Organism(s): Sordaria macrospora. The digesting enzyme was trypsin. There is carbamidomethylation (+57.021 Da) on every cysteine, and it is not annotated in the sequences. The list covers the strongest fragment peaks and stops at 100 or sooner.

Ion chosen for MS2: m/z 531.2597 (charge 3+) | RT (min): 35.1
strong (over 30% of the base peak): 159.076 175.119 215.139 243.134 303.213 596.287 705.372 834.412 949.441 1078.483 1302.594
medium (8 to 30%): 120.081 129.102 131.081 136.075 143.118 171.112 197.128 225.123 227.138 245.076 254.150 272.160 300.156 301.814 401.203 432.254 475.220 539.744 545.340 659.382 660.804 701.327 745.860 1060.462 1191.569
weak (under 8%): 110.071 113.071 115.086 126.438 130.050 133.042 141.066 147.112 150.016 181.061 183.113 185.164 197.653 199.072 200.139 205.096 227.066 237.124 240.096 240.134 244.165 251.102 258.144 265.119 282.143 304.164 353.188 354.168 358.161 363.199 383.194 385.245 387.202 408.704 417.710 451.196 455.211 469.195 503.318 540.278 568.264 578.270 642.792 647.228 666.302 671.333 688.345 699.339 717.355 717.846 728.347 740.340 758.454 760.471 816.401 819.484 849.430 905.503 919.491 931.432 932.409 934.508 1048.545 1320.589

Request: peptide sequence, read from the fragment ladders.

With a charge of 3+, the precursor at m/z 531.2597 amounts to 1590.757 Da as a neutral molecule.

Series: y; read from: C-terminus; start: water plus a proton (19.018):
y1 175.119: +156.101 = R
y2 303.213: +128.094 = K
y3 432.254: +129.041 = E
y4 545.340: +113.086 = L/I
y5 705.372: +160.032 = C(+57.02)
y6 834.412: +129.040 = E
y7 949.441: +115.029 = D
y8 1078.483: +129.042 = E
y9 1191.569: +113.086 = L/I
Gap between the last y ion and the whole peptide (MH+): 400.20 = a gap (residues unknown)

Beginning at a proton (1.007), read the b ions from the N-terminus:
b2 159.076: +158.069 = perhaps A + S, or G + T (order unknown)
b3 272.160: +113.084 = L/I
b4 401.203: +129.043 = E

That gives {158.069}LELEDECLEKR; these steps do not settle the rest. L = Leu or Ile.

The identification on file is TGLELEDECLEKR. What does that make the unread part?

The gap of 158.069 is TG, calculated 158.069.
Whole peptide: calculated 1590.756 Da, measured 1590.757.

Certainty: firm
Fragment assignments: a2 131.081, imm C(cam) 133.042, b2-H2O 141.066, int(GL-CO) 143.118, b2 159.076, int(GL) 171.112, y1 175.119, int(LE-CO) 215.139, int(LE-H2O) 225.123, int(ED-H2O) 227.066, int(EK-H2O) 240.134, int(LE) 243.134, a3 244.165, int(ED) 245.076, b3-H2O 254.150, int(EK) 258.144, b3 272.160, int(GLE-H2O) 282.143, int(GLE) 300.156, y2 303.213, y5 2+ 353.188, int(LED) 358.161, b4-H2O 383.194, b4 401.203, y6-H2O 2+ 408.704, y6 2+ 417.710, y3 432.254, y7 2+ 475.220, y8 2+ 539.744, y4 545.340, y9 2+ 596.287, y10 2+ 660.804, y5-NH3 688.345, y5 705.372, y11 2+ 717.355, b7-H2O 740.340, y12 2+ 745.860, y6-H2O 816.401, y6 834.412, y7-H2O 931.432, y7-NH3 932.409, y7 949.441, y8-H2O 1060.462, y8 1078.483, y9 1191.569, y10-H2O 1302.594
Probably mixed in: FGVTYVDYENDQKRYPK/4 at m/z 531.26, with y1 147.112, b2 205.096, b3 304.164, y6 819.484, y7 934.508, y8 1048.545